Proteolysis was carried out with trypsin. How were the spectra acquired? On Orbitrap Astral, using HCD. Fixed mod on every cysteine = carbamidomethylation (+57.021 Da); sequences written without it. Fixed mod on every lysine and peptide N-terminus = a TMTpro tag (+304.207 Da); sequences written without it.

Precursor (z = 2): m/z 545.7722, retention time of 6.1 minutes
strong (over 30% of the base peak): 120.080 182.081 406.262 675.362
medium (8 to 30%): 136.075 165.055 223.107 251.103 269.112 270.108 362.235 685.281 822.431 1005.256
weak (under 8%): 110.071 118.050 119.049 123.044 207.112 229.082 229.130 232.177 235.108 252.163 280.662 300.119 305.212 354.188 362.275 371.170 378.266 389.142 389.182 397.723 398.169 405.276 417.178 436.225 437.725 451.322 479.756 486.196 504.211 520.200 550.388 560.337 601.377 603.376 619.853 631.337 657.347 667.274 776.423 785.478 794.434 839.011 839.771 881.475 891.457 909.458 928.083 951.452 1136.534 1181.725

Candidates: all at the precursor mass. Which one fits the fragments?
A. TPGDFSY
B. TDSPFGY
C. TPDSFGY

A, peptide TPGDFSY.

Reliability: very likely
Ions assigned:
- 120.080: F immonium
- 136.075: Y immonium
- 182.081: y1
- 207.112: int(FS-CO)
- 235.108: int(FS)
- 251.103: y2-H2O
- 269.112: y2
- 270.108: int(PGD)
- 305.212: cleaved tag
- 378.266: a1
- 398.169: y3-H2O
- 406.262: b1
- 417.178: int(PGDF)
- 504.211: int(PGDFS)
- 560.337: b3
- 657.347: b4-H2O
- 667.274: y6-H2O
- 675.362: b4
- 685.281: y6
- 794.434: a5
- 822.431: b5
- 891.457: b6-H2O
- 909.458: b6